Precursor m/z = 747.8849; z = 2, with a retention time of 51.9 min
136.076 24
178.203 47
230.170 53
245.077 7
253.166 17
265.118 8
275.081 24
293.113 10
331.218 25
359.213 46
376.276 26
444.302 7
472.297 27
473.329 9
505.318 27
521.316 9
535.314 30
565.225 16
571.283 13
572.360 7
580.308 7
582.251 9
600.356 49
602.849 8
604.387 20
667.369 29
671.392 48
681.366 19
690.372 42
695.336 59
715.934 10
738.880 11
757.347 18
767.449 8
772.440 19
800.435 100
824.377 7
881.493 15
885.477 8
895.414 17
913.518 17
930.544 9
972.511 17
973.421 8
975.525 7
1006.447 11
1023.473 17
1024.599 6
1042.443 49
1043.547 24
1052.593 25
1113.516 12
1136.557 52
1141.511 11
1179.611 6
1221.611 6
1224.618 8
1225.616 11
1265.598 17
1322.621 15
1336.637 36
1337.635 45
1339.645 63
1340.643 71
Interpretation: (tmt)-ELQAEIRYED 99%
PTMs: a TMT 6/10/11-plex tag on the N-terminus | Elemental formula: C62[13C]4H104N15[15N]O23 | Monoisotopic mass: 1493.7565 Da | Error: -0.8 ppm | Intensity explained: 49% | Cleavages seen: 8 of 9 | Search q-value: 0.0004
Assigned peaks: 136.076 (Y immonium); 230.170 (intact tag); 245.077 (y2-18); 265.118 (YE-28 internal); 293.113 (YE internal); 331.218 (a1); 359.213 (b1); 444.302 (a2); 472.297 (b2); 535.314 (b7(2+)); 565.225 (y4-17); 572.360 (a3); 582.251 (y4); 600.356 (b3); 671.392 (b4); 681.366 (b9(2+)); 695.336 (y5); 738.880 (p-18(2+)); 772.440 (a5); 800.435 (b5); 824.377 (y6); 895.414 (y7); 913.518 (b6); 1006.447 (y8-17); 1023.473 (y8); 1052.593 (b7-17); 1136.557 (y9)

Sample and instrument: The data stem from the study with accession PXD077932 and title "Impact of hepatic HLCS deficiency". The sample was taken from Mus musculus. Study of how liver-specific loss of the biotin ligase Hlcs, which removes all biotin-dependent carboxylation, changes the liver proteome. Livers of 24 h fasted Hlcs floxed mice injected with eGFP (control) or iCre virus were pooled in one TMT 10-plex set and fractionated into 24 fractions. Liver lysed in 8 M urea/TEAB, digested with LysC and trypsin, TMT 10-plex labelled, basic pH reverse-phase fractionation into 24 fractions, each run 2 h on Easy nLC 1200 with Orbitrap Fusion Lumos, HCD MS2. Recorded for this sample: run type: fraction series; material: liver; genotype: Hlcs floxed; time: 24 h fasted; tmt mix: eGFP-injected control and iCre-injected Hlcs liver knockout; fraction: 9. The peptides come from proteins digested with trypsin. MS/MS on Orbitrap Fusion Lumos, fragmentation by HCD.